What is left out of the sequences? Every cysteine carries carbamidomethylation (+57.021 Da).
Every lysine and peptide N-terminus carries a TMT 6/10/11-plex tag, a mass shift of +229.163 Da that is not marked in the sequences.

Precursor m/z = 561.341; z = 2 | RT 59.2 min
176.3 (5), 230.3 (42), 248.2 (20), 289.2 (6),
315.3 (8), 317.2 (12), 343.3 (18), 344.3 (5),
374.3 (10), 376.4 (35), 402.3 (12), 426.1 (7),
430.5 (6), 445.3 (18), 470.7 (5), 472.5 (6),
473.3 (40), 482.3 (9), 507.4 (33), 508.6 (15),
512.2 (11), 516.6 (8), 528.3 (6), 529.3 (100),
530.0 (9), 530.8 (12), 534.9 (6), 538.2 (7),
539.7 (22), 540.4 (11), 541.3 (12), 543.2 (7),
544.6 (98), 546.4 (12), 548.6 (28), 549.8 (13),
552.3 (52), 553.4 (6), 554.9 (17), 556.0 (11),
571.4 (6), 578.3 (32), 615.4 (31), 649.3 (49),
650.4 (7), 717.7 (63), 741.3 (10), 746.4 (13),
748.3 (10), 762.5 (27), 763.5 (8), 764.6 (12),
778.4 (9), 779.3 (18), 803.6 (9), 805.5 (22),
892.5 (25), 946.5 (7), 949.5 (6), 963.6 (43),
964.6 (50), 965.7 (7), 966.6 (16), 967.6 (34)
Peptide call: SGVAAMK (99%)
PTMs: only the fixed ones | Calculated mass: 1120.6680 Da | Cleavages seen: 6 of 6 | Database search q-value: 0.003 | Organism: Paratrimastix pyriformis | Observed mass: 1120.667 Da | Cleavage: one end was not made by the enzyme | Residues the ladder does not order: none
Fragment matches: a1 (289.2), b1 (317.2), b2 (374.3), y1 (376.4), a3 (445.3), b3 (473.3), y2 (507.4), y2+i (508.6), precursor-H2O(2+) (552.3), y3 (578.3), b5 (615.4), y4 (649.3), y4+i (650.4), b6 (746.4), y6 (805.5)

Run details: The biological material was derived from Paratrimastix pyriformis. The sample was digested using trypsin. MS/MS on Orbitrap Fusion, fragmentation by CID. MS2 resolution: low (0.5 m/z tolerance).